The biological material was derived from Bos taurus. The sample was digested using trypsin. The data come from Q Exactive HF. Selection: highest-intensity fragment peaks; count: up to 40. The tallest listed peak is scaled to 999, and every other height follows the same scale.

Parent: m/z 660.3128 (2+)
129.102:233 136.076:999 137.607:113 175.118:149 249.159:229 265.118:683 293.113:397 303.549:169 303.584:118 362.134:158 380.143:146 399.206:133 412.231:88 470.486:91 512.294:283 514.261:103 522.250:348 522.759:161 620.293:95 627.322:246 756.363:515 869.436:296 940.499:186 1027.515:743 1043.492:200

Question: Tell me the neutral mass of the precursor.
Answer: By the relation M = (m/z − 1.00728) × 2, M is 1318.611 Da.

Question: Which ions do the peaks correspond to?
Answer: 175.118 is y1 +R, 399.206 is y3 +HS, 512.294 is y4 +L, 627.322 is y5 +D, 756.363 is y6 +E, 869.436 is y7 +L, 940.499 is y8 +A, 1027.515 is y9 +S, 514.261 is y9++, 293.113 is b2 +YE, 380.143 is b3 +S, 362.134 is b3-H2O, 265.118 is a2, 136.076 is imm(Y)

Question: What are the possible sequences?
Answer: YESALEDLHSR (confidence 99%)

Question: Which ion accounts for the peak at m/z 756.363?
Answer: The ion y6 gives the peak at m/z 756.363; it corresponds to the last 6 residues (EDLHSR), charge 1+.

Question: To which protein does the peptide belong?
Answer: Aldehyde oxidase 1 (AOX1, P48034), residues 549 to 559.

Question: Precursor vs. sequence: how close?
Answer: That is an error of -3.3 ppm, since the calculated m/z is 660.3149.